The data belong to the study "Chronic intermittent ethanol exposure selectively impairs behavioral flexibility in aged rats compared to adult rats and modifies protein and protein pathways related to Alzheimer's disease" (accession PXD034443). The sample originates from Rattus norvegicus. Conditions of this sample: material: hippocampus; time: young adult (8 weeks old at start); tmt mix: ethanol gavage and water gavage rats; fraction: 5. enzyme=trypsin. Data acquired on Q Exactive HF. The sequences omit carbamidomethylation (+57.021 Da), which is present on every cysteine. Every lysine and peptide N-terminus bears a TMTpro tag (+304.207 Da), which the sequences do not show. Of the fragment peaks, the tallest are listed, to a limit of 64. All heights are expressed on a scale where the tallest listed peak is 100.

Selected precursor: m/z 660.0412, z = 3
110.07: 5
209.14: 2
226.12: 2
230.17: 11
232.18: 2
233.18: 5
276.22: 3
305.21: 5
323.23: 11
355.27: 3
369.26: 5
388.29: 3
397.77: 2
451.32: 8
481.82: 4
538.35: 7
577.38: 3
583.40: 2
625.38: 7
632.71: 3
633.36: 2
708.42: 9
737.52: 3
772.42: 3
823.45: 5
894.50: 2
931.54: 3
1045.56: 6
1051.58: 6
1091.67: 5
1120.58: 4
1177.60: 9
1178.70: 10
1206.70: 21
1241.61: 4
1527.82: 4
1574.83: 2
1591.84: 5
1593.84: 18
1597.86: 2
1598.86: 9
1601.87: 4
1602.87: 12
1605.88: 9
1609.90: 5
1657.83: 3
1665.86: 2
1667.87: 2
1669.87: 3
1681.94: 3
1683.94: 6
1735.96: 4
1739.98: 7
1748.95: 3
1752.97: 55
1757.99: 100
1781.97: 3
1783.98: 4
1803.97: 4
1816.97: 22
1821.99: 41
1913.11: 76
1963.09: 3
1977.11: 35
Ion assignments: y1 at 451.32, y2 at 538.35, y3 at 625.38, y4 at 772.42, y9 at 1241.61, b1 at 737.52, b1++ at 369.26, b2++ at 397.77, b4++ at 481.82, b5 at 1091.67, b6 at 1206.70, y4-CH4SO at 708.42, y5-CH4SO at 823.45, y8-CH4SO at 1120.58, y9-CH4SO at 1177.60, a6 at 1178.70, tag ion at 305.21
Candidate: KGPAEDM[Oxidation]SSK
Reliability: 0.90
Mods: oxidation on M7; Formula: C66[13C]21H147N15[15N]6O27S; Monoisotopic mass: 1977.1023 Da; Error: -0.2 ppm; Share of listed intensity explained: 17%; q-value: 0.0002; Protein: Cytoskeleton-associated protein 5 (Ckap5, A0A8I6ALB1); Position in protein: 1454-1463; Organism: Rattus norvegicus; Observed mass: 1977.102 Da; Order taken from the database: P3-A4